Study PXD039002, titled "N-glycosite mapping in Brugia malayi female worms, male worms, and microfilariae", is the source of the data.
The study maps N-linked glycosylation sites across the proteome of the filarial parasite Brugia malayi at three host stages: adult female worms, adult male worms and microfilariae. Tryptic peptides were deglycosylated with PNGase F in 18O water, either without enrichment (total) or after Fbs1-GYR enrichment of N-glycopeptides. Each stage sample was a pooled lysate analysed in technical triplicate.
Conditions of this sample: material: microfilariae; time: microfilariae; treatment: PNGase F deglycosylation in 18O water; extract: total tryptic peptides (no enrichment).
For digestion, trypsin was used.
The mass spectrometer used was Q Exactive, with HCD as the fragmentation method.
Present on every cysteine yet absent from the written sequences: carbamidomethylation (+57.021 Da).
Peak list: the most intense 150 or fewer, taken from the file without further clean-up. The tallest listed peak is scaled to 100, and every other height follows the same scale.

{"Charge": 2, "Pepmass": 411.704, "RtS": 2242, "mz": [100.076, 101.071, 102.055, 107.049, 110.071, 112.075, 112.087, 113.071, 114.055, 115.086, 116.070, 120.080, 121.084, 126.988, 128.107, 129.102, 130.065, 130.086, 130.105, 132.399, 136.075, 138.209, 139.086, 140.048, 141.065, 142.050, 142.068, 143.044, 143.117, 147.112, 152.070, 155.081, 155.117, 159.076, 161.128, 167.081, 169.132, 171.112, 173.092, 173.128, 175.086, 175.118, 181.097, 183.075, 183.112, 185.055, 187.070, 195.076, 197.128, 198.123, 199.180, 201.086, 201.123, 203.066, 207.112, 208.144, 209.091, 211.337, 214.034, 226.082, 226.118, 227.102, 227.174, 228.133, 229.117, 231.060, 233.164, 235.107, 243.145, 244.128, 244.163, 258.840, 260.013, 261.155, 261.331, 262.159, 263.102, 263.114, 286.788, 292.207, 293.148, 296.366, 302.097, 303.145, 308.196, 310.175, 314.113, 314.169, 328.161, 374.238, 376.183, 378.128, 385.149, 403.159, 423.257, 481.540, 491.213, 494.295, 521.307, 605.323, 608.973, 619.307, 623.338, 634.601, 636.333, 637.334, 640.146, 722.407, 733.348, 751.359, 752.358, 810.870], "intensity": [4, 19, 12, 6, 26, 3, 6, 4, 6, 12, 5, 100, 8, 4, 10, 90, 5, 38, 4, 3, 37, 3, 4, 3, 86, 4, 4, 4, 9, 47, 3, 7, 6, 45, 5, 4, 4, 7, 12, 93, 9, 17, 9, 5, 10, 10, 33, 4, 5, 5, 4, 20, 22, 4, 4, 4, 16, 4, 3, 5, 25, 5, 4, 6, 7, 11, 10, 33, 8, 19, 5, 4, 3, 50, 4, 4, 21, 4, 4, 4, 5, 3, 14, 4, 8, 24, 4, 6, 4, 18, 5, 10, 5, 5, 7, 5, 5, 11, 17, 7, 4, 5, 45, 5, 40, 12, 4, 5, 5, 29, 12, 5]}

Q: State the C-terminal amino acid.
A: Lysine (K)

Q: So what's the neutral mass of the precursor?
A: (m/z − 1.00728) × 2 = 821.393 Da.

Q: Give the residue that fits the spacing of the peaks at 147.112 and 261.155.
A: Measured gap 114.043 versus residue mass 114.043: a match to asparagine (N).

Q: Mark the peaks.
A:
m/z 147.112: y1 +K
m/z 261.155: y2 +N
m/z 374.238: y3 +L
m/z 521.307: y4 +F
m/z 636.333: y5 +D
m/z 751.359: y6 +D
m/z 376.183: y6^2+
m/z 187.070: b2 +AD
m/z 302.097: b3 +D
m/z 129.102: y1-H2O
m/z 130.086: y1-NH3
m/z 243.145: y2-H2O
m/z 244.128: y2-NH3
m/z 619.307: y5-NH3
m/z 733.348: y6-H2O
m/z 159.076: a2
m/z 378.128: int(DDF)
m/z 491.213: int(DDFL)
m/z 120.080: imm F
m/z 121.084: imm F isotope
m/z 130.105: y1-H2O isotope
m/z 262.159: y2 isotope
m/z 637.334: y5 isotope
m/z 752.358: y6 isotope

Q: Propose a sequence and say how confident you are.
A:
* ADDFLNK, firm

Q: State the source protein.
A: Nuclear anchorage defective protein ANC-1, putative (Bm11366, A0A4E9FIL2), residues 2535 to 2541; the same sequence is also encoded elsewhere (other genes: 3).

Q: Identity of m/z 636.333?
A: m/z 636.333 is assigned as y5, that is, the last 5 residues (DFLNK), charge 1+.